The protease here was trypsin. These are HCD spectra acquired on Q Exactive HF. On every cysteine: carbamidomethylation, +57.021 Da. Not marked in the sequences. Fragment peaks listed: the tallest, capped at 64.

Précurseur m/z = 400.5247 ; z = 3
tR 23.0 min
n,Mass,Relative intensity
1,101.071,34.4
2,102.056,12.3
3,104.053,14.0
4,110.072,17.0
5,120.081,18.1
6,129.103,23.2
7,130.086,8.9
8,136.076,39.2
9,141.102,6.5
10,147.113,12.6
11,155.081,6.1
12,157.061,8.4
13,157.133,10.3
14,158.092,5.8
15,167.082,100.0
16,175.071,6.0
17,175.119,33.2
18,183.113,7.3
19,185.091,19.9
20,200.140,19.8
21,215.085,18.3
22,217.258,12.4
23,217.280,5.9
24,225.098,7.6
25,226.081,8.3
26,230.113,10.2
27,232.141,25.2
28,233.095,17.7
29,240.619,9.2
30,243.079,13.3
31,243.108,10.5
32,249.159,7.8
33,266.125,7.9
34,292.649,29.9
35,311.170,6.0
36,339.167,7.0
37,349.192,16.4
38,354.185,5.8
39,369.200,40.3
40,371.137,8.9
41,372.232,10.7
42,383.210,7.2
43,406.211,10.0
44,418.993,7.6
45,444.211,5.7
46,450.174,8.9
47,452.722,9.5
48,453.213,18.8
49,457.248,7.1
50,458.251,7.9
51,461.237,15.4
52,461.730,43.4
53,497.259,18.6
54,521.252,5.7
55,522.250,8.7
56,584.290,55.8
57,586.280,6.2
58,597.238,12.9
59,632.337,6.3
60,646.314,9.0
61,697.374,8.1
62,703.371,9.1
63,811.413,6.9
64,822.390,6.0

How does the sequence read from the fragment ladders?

Precursor m/z 400.5247, charge 3+, neutral mass 1198.552 Da.

Reading from the C-terminal end, the y series starts at water plus a proton (19.018):
y1 175.119: +156.101 = R
y2 232.141: +57.022 = G
y3 369.200: +137.059 = H
y4 497.259: +128.059 = Q
y5 584.290: +87.031 = S
y6 697.374: +113.084 = L/I
y7 811.413: +114.039 = N
From the final y ion to the full peptide (MH+): 388.15 = a stretch that the mass alone does not identify

Result: (388.15 Da)NLSQHGR, incomplete where a mass is shown. L is written for L/I.

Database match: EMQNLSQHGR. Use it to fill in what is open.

Gap 388.15 -> EMQ (388.142)
Total: 1198.551 Da calculated, 1198.552 Da from the precursor.

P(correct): 99%
Identified fragments: immonium Q (101.071), a1 (102.056), immonium M (104.053), immonium H (110.072), y1-NH3 (158.092), y1 (175.119), y2 (232.141), a2 (233.095), y4-NH3++ (240.619), b2-H2O (243.079), int(QN) (243.108), int(QH) (266.125), y5++ (292.649), y6++ (349.192), y3 (369.200), b3-H2O (371.137), y7++ (406.211), y8-H2O++ (461.237), y8-NH3++ (461.730), y4 (497.259), y5 (584.290), y6 (697.374), y7 (811.413)